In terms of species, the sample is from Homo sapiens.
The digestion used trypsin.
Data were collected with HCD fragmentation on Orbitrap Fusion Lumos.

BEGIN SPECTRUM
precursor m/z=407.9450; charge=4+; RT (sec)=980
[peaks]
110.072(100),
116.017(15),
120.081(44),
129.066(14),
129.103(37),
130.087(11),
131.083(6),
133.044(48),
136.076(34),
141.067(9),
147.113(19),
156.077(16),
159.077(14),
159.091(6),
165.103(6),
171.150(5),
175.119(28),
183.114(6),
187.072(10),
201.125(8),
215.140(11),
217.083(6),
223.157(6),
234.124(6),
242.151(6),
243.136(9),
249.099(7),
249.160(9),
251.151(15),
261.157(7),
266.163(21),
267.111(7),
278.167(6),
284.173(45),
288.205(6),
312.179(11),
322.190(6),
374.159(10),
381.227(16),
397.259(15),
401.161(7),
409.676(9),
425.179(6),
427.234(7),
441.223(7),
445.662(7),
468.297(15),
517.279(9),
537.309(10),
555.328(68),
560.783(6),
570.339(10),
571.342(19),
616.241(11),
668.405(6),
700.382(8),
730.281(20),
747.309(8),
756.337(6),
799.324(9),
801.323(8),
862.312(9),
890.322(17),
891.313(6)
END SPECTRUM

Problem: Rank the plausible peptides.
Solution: AGEEHYNC[Carbamidomethyl]ISALHK - 99%

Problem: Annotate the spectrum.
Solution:
110.072,imm. H
129.066,b(2)
129.103,y(1)-18
130.087,y(1)-17
133.044,imm. C(cam)
136.076,imm. Y
147.113,y(1)
266.163,y(2)-18
278.167,y(5)(2+)
284.173,y(2)
322.190,internal ALH
397.259,y(3)
401.161,b(7)(2+)
468.297,y(4)
537.309,y(5)-18
555.328,y(5)
668.405,y(6)
801.323,b(7)

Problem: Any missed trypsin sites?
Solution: No.

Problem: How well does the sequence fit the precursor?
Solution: m/z calculated: 407.9426. Resulting error: +5.9 ppm.

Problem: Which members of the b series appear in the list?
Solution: b2 and b7.